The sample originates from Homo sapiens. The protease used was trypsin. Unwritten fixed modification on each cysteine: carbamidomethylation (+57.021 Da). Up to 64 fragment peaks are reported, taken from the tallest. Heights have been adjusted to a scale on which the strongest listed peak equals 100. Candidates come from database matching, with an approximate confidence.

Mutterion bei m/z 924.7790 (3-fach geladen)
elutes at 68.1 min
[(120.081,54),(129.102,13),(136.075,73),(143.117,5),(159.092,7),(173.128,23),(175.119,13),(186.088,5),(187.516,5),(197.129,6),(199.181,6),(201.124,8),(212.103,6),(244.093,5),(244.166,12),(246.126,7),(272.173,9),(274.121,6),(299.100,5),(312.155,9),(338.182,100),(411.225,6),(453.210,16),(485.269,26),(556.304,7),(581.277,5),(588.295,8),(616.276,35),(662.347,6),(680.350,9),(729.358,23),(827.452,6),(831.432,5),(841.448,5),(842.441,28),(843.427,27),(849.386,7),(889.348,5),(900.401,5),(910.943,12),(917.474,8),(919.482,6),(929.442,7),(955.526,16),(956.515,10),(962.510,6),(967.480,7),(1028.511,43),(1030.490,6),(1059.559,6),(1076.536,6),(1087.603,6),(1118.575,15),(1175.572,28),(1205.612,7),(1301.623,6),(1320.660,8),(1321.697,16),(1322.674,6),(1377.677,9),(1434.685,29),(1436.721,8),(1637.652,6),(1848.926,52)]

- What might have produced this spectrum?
  VPVDPATYGQFYGGDSYIILYN[Deamidated]YR [almost certain, 99%]

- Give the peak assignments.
  120.081 F immonium | 136.075 Y immonium | 175.119 y1+ | 186.088 int. GQ | 197.129 b2+ | 312.155 int. PVD | 338.182 y2+ | 411.225 b4+ | 453.210 y3+ | 616.276 y4+ | 662.347 b7-H2O+ | 680.350 b7+ | 729.358 y5+ | 842.441 y6+ | 843.427 b8+ | 955.526 y7+ | 1028.511 b10+ | 1118.575 y8+ | 1175.572 b11+ | 1205.612 y9+ | 1320.660 y10+ | 1377.677 y11+ | 1434.685 y12+